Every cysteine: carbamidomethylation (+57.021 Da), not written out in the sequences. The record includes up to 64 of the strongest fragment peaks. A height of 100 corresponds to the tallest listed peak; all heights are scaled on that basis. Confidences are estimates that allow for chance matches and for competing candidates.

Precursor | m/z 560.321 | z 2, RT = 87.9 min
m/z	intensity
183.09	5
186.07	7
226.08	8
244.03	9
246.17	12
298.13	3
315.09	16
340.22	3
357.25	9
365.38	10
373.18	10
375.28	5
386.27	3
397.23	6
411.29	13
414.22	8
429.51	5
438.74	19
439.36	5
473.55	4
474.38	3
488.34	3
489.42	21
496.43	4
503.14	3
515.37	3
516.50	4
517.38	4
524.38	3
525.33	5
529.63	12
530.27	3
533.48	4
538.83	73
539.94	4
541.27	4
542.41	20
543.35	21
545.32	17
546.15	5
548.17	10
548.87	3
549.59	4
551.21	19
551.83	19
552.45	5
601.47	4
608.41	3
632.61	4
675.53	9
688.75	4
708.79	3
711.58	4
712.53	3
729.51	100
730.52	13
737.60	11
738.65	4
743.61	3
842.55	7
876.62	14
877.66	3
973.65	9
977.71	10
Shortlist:
#1 (carb)-VTFPVRVMK (85%)
Theoretical neutral mass: 1118.6270 Da; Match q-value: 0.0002; Precursor neutral mass: 1118.627 Da; Order taken from the database: none
Peaks accounted for: b(2)-H2O (226.08); y(6)++ (365.38); b(3)-H2O (373.18); b(4) (488.34); y(8)++ (489.42); y(4)-H2O (515.37); y(4) (533.48); precursor-H2O++ (551.21); y(5) (632.61); y(6) (729.51); y(6) 13C (730.52); b(6) (743.61); b(7) (842.55); y(7) (876.62); y(7) 13C (877.66); b(8) (973.65); y(8) (977.71)

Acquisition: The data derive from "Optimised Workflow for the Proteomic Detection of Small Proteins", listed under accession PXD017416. Taxon: Bacillus subtilis subsp. subtilis str. 168. Protease used: trypsin. Spectra were acquired by CID fragmentation. Fragment masses are of low resolution, good to about 0.5 m/z.